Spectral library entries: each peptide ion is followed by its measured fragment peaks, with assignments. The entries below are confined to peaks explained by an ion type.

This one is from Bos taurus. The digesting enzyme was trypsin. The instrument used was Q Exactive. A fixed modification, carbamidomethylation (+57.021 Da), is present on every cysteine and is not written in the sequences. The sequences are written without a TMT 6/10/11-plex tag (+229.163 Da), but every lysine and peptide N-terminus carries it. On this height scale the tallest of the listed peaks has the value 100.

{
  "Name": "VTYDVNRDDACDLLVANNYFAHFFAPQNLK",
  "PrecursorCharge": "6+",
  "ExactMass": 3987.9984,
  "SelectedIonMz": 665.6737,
  "mz": [101.071,110.072,120.081,133.043,136.076,185.165,186.087,209.104,213.160,226.118,229.093,230.170,301.242,329.239,340.161,356.172,376.275,406.247,414.761,430.287,489.359,503.238,586.377,603.403,654.326,689.842,708.375,714.435,731.465,769.857,811.488,827.372,828.517,883.914,899.546,940.456],
  "abundance": [4,22,26,7,25,9,5,4,4,15,4,30,4,8,7,6,69,9,9,4,18,5,6,27,23,15,17,8,4,6,4,100,11,33,5,15],
  "label": ["imm(Q)","imm(H)","imm(F)","imm(C(cam))","imm(Y)","int(LV-CO)","int(AN)","int(AH)","int(LV)","int(PQ)","int(NN)","cleaved tag","a1","b1","int(PQN)","int(FAH)","y1","y5-NH3++","y5++","b2","y2","int(FAHF)","y3-NH3","y3","b9++","b10++","b4","y4-NH3","y4","b11++","y5-NH3","b12++","y5","b13++","y6","b14++"]
}
P(correct): 0.99

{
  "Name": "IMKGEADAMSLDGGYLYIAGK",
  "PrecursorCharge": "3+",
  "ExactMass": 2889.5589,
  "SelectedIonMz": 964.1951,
  "mz": [136.076,230.171,249.160,277.155,315.260,343.254,376.276,433.298,504.335,509.313,602.344,617.419,637.863,703.383,734.403,737.894,746.900,780.483,794.436,803.442,831.552,860.955,889.464,893.567,917.977,999.510,1056.052,1137.585,1170.671,1203.685,1285.696],
  "abundance": [34,100,11,7,5,9,38,44,65,9,61,36,25,21,12,10,24,33,6,7,15,34,11,16,31,19,12,5,11,7,6],
  "label": ["imm(Y)","cleaved tag","int(YL-CO)","int(YL)","a1","b1","y1","y2","y3","b5++","b7++","y4","b8++","b9++","y12-H2O++","b10-H2O++","b10++","y5","b11-H2O++","b11++","b3","b12++","b13++","y6","b14++","b15++","b16++","b17++","y9","b7","y10"]
}
P(correct): 0.99